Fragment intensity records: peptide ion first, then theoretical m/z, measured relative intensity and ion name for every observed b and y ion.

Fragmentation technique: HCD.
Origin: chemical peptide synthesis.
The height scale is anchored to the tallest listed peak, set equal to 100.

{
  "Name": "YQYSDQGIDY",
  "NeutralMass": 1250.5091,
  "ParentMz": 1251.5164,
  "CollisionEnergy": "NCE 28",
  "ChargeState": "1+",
  "productMz": [182.081, 292.129, 297.108, 455.193, 467.214, 542.225, 595.272, 657.251, 710.299, 785.310, 797.331, 842.332, 955.416, 960.395, 1070.443, 1088.453],
  "intensity": [2, 100, 13, 32, 5, 16, 28, 38, 10, 31, 14, 45, 34, 24, 20, 2],
  "ion": ["y1", "b2", "y2", "b3", "y4", "b4", "y5", "b5", "y6", "b6", "y7", "b7", "b8", "y8", "b9", "y9"]
}

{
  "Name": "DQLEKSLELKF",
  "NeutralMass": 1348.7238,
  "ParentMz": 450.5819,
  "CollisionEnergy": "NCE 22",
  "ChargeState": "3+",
  "productMz": [166.086, 244.093, 294.181, 325.200, 357.177, 407.265, 432.763, 486.219, 497.284, 536.308, 553.826, 649.392, 701.346, 736.424, 864.519],
  "intensity": [4, 35, 3, 2, 3, 7, 6, 1, 22, 13, 100, 1, 3, 2, 1],
  "ion": ["y1", "b2", "y2", "y5++", "b3", "y3", "y7++", "b4", "y8++", "y4", "y9++", "y5", "b6", "y6", "y7"]
}

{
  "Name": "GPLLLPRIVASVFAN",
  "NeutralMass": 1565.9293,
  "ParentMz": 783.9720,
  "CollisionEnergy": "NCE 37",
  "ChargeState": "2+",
  "productMz": [133.061, 155.081, 204.098, 268.166, 351.166, 381.250, 494.334, 959.640, 1030.677, 1073.610, 1117.709, 1186.694, 1216.778, 1299.778, 1363.846],
  "intensity": [100, 72, 45, 93, 14, 39, 12, 12, 20, 97, 72, 28, 50, 19, 16],
  "ion": ["y1", "b2", "y2", "b3", "y3", "b4", "b5", "b9", "b10", "y10", "b11", "y11", "b12", "y12", "b13"]
}

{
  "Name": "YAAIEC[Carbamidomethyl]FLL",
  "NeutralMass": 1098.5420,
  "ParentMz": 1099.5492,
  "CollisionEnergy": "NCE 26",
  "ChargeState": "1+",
  "productMz": [306.145, 419.229, 548.271, 552.285, 681.328, 708.302, 855.371, 865.449, 968.455],
  "intensity": [31, 16, 28, 20, 16, 27, 100, 10, 64],
  "ion": ["b3", "b4", "b5", "y4", "y5", "b6", "b7", "y7", "b8"]
}

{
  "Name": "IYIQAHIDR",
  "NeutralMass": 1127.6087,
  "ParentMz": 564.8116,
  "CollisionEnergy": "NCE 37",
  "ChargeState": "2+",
  "productMz": [175.119, 270.648, 277.155, 290.146, 306.167, 370.196, 390.239, 403.230, 426.738, 508.270, 518.297, 540.289, 611.326, 726.393, 739.385, 852.469, 1015.532],
  "intensity": [61, 10, 88, 13, 6, 9, 4, 20, 17, 9, 2, 46, 88, 3, 100, 100, 30],
  "ion": ["y1", "y4++", "b2", "y2", "y5++", "y6++", "b3", "y3", "y7++", "y8++", "b4", "y4", "y5", "b6", "y6", "y7", "y8"]
}

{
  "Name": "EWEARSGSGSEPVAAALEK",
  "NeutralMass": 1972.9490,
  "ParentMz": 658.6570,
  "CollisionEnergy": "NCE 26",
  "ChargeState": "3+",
  "productMz": [147.113, 276.155, 316.129, 389.239, 399.740, 460.277, 524.228, 531.314, 588.749, 602.351, 686.810, 701.419, 729.881, 765.400, 798.472, 829.921, 903.396, 922.961, 927.515, 960.417, 1014.547, 1047.449, 1071.568, 1176.492],
  "intensity": [2, 2, 4, 2, 100, 5, 2, 9, 5, 28, 1, 12, 5, 11, 90, 30, 2, 2, 4, 2, 1, 4, 1, 17],
  "ion": ["y1", "y2", "b2", "y3", "y8++", "y4", "b10++", "y5", "b11++", "y6", "b13++", "y7", "y15++", "y16++", "y8", "y17++", "b8", "y18++", "y9", "b9", "y10", "b10", "y11", "b11"]
}

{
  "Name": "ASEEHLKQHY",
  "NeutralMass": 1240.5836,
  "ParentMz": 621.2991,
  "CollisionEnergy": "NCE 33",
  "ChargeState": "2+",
  "productMz": [159.076, 319.140, 413.222, 477.743, 530.762, 542.265, 554.221, 575.294, 585.781, 667.305, 688.378, 825.437],
  "intensity": [20, 67, 31, 22, 100, 19, 45, 40, 35, 45, 22, 23],
  "ion": ["b2", "y2", "y6++", "y7++", "b9++", "y8++", "b5", "y4", "y9++", "b6", "y5", "y6"]
}